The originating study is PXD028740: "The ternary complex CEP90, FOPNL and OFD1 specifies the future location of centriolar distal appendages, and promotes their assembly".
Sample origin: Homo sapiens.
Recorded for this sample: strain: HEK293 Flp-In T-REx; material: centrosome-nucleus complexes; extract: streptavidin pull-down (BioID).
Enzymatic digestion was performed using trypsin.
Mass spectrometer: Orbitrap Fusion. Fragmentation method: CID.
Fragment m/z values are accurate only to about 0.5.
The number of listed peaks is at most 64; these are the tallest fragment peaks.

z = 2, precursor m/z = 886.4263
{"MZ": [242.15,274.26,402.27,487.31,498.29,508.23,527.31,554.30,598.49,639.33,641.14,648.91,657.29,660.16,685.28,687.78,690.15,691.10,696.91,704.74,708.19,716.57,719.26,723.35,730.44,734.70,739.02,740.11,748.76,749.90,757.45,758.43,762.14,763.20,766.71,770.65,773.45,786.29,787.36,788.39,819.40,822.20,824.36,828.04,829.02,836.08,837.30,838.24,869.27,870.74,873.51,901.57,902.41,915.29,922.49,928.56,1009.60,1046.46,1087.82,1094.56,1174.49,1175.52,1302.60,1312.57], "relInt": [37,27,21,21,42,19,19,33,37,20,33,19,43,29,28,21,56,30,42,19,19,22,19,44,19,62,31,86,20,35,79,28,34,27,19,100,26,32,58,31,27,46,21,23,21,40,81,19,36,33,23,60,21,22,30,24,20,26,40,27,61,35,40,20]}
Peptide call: LQVEQSGEGSPEEGAVR [confident, 99%]
Modifications: none
Elemental formula: C72H118N22O30
Precursor mass error: -0.2 ppm
Explained intensity: 28%
Bond coverage: 11 of 16
Protein match: Proline-rich protein 12 (PRR12, Q9ULL5)
Measured neutral mass: 1770.838 Da
Ions assigned: b2 (242.15), y2 (274.26), y4 (402.27), b5 (598.49), y6 (660.16), b6 (685.28), y14++ (716.57), y7 (757.45), y7 iso1 (758.43), y9 (901.57), y9 iso1 (902.41), b9 (928.56), y11 (1087.82), b11-H2O (1094.56), y12 (1174.49), y12 iso1 (1175.52), y13 (1302.60)